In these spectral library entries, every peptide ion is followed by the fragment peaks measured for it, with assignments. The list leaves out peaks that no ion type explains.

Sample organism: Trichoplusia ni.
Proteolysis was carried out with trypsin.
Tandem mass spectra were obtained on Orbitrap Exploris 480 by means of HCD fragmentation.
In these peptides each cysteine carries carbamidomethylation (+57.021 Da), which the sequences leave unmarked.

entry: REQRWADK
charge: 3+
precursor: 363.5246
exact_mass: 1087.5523
mz_array: [129.102, 130.086, 147.113, 159.092, 258.155, 262.139, 277.145, 285.659, 286.149, 333.177, 357.521, 357.851, 378.698, 402.210, 405.704, 463.217, 471.730, 519.258, 553.284, 739.363]
intensity_array: [39, 49, 26, 18, 3, 7, 5, 27, 13, 3, 4, 5, 11, 4, 4, 14, 100, 3, 10, 6]
assignment: ["y1-H2O+", "y1-NH3+", "y1+", "immonium W", "a2+", "y2+", "b4-NH3++", "b4++", "b2+", "y3+", "precursor-H2O+++", "precursor-NH3+++", "b5++", "y6++", "b6-NH3++", "b7-NH3++", "b7++", "y4+", "b4-NH3+", "b5-NH3+"]
Posterior probability: 99%

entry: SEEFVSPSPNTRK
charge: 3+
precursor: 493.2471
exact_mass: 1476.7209
mz_array: [120.081, 157.097, 185.092, 187.109, 189.087, 217.082, 219.149, 247.144, 249.123, 277.118, 308.182, 346.124, 400.223, 443.741, 615.356, 702.385, 799.441, 886.471]
intensity_array: [38, 18, 31, 13, 100, 73, 29, 24, 35, 32, 38, 27, 66, 43, 68, 21, 92, 64]
assignment: ["immonium F", "int SP-CO", "int SP", "int VS", "a2+", "b2+", "int FV-CO", "int FV", "int EF-CO", "int EF", "y5++", "b3+", "y7++", "y8++", "y5+", "y6+", "y7+", "y8+"]
Posterior probability: 99%

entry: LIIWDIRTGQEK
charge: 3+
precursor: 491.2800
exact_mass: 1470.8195
mz_array: [129.102, 130.086, 147.113, 159.091, 199.180, 227.175, 258.144, 272.175, 276.155, 300.170, 302.113, 415.197, 416.237, 473.751, 558.277, 562.282, 566.790, 623.333, 679.875, 718.382, 831.468, 928.483, 929.470, 946.495, 1115.553, 1132.573]
intensity_array: [13, 11, 16, 18, 100, 27, 6, 14, 5, 8, 4, 7, 45, 7, 10, 5, 62, 63, 7, 7, 26, 4, 8, 48, 4, 33]
assignment: ["y1-H2O+", "y1-NH3+", "y1+", "immonium W", "a2+", "b2+", "y2-H2O+", "int IW-CO", "y2+", "int IW", "int WD", "int IWD", "y7++", "y8++", "y9-NH3++", "y5+", "y9++", "y10++", "y11++", "y6+", "y7+", "y8-H2O+", "y8-NH3+", "y8+", "y9-NH3+", "y9+"]
Posterior probability: 99%

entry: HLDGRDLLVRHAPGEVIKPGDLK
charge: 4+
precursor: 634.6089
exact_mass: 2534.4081
mz_array: [129.102, 130.086, 147.113, 251.151, 260.197, 270.108, 398.202, 511.286, 529.298, 556.298, 589.319, 614.704, 630.105, 630.356, 657.392, 692.385, 724.087, 759.414, 762.427, 762.764, 800.123, 800.459, 833.942, 874.959, 883.477, 940.018, 1004.067]
intensity_array: [100, 21, 40, 12, 81, 35, 12, 13, 61, 23, 13, 11, 17, 44, 15, 11, 12, 62, 12, 27, 21, 39, 73, 11, 55, 46, 24]
assignment: ["y1-H2O+", "y1-NH3+", "y1+", "b2+", "y2+", "int PGD", "int KPGD", "y5-H2O+", "y5+", "b15+++", "b16+++", "y17+++", "precursor-H2O++++", "precursor-NH3++++", "y6+", "b12++", "y20+++", "b21+++", "y21+++", "y21+++ isotope", "y22+++", "y22+++ isotope", "b15++", "b16-NH3++", "b16++", "b17++", "b18++"]
Posterior probability: 99%